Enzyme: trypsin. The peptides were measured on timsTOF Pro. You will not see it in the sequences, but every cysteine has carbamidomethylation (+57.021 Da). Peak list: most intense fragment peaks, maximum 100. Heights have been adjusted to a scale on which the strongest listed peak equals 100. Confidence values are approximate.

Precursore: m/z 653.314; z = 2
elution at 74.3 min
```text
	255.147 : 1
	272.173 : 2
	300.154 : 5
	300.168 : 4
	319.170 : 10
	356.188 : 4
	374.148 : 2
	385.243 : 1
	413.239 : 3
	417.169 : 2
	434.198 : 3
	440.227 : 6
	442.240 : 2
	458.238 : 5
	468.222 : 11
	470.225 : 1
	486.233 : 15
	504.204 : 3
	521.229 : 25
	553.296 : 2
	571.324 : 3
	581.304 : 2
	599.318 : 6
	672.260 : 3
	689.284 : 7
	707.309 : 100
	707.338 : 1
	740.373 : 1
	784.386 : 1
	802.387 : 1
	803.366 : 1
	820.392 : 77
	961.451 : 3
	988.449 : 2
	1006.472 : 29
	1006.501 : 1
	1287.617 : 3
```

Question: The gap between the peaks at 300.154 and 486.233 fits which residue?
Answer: The gap is 186.079, which matches tryptophan (W), residue mass 186.079.

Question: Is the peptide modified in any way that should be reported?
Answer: No modifications to list.

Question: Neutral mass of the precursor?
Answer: 1304.613 Da = 2 × (m/z − 1.00728).

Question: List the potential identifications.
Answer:
  EGLWLWSDGSR, confident, 99%

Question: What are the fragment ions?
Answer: internal LW-CO 272.173, b3 300.154, internal LW 300.168, y3 319.170, y4-NH3 417.169, y4 434.198, a4 458.238, b4-H2O 468.222, b4 486.233, y5-NH3 504.204, y5 521.229, a5 571.324, b5-H2O 581.304, b5 599.318, y6 707.309, y7-H2O 802.387, y7-NH3 803.366, y7 820.392, y8 1006.472

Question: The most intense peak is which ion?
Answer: The ion y6 gives the peak at m/z 707.309; it corresponds to the last 6 residues (WSDGSR), charge 1+.

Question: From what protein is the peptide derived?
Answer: C-type lectin domain-containing protein (A0A8C7SUV9, Oncorhynchus mykiss), residues 192 to 202; number of other genes with the same peptide: 19.

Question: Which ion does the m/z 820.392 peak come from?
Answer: The peak at m/z 820.392 comes from y7, that is, the last 7 residues (LWSDGSR), charge 1+.